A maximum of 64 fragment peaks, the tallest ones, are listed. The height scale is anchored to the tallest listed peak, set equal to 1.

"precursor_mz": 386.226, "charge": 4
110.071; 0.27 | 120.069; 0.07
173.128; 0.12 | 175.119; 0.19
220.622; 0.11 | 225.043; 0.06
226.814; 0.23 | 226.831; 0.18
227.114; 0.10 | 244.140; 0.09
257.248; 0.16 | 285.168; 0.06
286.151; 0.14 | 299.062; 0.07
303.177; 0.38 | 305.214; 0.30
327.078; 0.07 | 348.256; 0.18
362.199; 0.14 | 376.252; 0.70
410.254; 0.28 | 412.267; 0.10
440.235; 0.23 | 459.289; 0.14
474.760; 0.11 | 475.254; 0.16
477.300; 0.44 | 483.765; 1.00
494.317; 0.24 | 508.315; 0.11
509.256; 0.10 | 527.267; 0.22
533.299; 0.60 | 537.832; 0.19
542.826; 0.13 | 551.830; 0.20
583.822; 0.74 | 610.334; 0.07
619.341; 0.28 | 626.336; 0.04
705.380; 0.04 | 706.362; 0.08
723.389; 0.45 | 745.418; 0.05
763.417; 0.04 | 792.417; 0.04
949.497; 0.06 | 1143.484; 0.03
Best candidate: (tmtpro)-ATVSRPVSHQR
Match confidence: 0.99
Runners-up: none in contention
Modifications: a TMTpro tag on the N-terminus
Molecular formula: C59[13C]7H113N21[15N]2O19
Explained intensity: 79%
Cleavages seen: 9 of 10
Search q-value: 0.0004
Measured neutral mass: 1540.875 Da
Peak assignments: [(175.119, "y1"), (303.177, "y2"), (440.235, "y3"), (220.622, "y3^2"), (527.267, "y4"), (626.336, "y5"), (723.389, "y6"), (362.199, "y6^2"), (483.765, "y8^2"), (533.299, "y9^2"), (583.822, "y10^2"), (376.252, "b1"), (477.300, "b2"), (410.254, "b5^2"), (508.315, "b7^2"), (551.830, "b8^2"), (285.168, "y2-H2O"), (286.151, "y2-NH3"), (509.256, "y4-H2O"), (705.380, "y6-H2O"), (706.362, "y6-NH3"), (949.497, "y8-NH3"), (474.760, "y8-H2O^2"), (475.254, "y8-NH3^2"), (459.289, "b2-H2O"), (542.826, "b8-H2O^2"), (348.256, "a1"), (244.140, "int(SR)"), (110.071, "immonium H"), (305.214, "cleaved tag")]

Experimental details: Proteins were digested with trypsin. MS/MS acquired on Orbitrap Fusion Lumos.